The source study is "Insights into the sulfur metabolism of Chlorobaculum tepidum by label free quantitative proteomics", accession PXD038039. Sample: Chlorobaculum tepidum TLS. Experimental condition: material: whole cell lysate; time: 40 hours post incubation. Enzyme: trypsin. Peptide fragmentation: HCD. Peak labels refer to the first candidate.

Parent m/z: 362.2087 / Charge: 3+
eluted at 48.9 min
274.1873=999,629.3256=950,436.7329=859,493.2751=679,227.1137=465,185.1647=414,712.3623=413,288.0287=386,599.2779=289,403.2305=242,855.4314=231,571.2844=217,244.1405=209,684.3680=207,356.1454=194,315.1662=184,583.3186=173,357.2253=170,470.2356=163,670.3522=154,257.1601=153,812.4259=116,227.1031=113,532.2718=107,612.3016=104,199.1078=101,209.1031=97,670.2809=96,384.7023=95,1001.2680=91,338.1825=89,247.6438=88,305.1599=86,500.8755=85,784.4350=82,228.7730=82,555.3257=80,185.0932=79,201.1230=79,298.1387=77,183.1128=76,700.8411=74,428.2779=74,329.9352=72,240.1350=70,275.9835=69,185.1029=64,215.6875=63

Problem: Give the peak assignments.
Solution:
274.1873,y2
629.3256,y5
436.7329,y7^2
493.2751,y8^2
185.1647,a2
403.2305,y3
855.4314,y7-NH3
244.1405,internal SR
356.1454,internal PEE
315.1662,y5^2
357.2253,internal LSR
470.2356,internal SRPE
257.1601,y2-NH3
227.1031,internal PE
532.2718,y4
612.3016,y5-NH3
199.1078,internal PE-CO
384.7023,y6-NH3^2
201.1230,internal LS
183.1128,internal LS-H2O

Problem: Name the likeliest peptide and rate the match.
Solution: VLSRPEEVR
Chance of being right: 99%

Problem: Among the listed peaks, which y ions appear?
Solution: y2, y3, y4, y5, y7 and y8.